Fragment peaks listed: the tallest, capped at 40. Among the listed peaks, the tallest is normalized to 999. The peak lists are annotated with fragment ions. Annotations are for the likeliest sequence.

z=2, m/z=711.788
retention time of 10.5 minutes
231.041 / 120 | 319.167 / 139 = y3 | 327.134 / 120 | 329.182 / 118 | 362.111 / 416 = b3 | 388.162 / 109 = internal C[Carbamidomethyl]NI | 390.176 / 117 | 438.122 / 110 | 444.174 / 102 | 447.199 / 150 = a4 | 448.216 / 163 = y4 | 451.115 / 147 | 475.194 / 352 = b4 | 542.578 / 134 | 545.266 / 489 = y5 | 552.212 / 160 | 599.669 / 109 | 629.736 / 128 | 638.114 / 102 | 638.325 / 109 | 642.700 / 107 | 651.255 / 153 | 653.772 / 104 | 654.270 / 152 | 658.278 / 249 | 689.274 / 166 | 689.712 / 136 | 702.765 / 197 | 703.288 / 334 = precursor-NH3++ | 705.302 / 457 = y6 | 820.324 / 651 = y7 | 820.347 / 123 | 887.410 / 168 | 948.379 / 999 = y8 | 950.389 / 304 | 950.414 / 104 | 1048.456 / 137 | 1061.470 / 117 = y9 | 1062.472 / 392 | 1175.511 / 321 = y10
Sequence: SC[Carbamidomethyl]NIQDC[Carbamidomethyl]PEGSR
Conf.: 99%
Modified residues: carbamidomethylation on C2 and carbamidomethylation on C7
Formula: C53H87N19O23S2
Calculated monoisotopic mass: 1421.5664 Da
Intensity explained: 54%
Bond coverage: 8 of 11
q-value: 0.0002
Measured neutral mass: 1421.561 Da

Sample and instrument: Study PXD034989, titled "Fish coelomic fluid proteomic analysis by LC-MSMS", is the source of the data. Proteins were subjected to digestion with trypsin. Instrument = timsTOF Pro.